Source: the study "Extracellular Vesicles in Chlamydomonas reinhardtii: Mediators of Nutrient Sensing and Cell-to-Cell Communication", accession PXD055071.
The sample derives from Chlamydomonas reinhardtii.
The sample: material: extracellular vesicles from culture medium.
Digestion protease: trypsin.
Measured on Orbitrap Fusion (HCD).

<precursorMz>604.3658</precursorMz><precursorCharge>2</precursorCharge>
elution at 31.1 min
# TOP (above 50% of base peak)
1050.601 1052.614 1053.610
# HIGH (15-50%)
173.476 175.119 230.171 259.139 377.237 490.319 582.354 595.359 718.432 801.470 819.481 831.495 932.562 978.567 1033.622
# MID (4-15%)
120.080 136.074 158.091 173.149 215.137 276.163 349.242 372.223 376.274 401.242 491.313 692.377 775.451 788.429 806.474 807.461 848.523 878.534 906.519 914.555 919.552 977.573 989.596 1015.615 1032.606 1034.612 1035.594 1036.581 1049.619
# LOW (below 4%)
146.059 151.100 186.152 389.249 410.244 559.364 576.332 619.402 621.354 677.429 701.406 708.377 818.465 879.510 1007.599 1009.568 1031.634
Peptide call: (+229.16)-FLDITLTR, high
Formula: C53[13C]4H95N12[15N]O15
Error: -0.4 ppm
Share of listed intensity explained: 43%
Protein: CTP synthase (CHLRE_09g406050v5, A0A2K3DF88)
Position in protein: 80-87
Measured neutral mass: 1206.717 Da
Matched peaks: 120.080 (F immonium), 158.091 (y(1)-NH3), 175.119 (y(1)), 230.171 (intact tag), 259.139 (y(2)-NH3), 276.163 (y(2)), 349.242 (a(1)), 372.223 (y(3)-NH3), 377.237 (b(1)), 389.249 (y(3)), 490.319 (b(2)), 595.359 (precursor-H2O++), 718.432 (b(4)), 801.470 (b(5)-H2O), 819.481 (b(5)), 831.495 (y(7)), 914.555 (b(6)-H2O), 932.562 (b(6)), 1015.615 (b(7)-H2O), 1033.622 (b(7))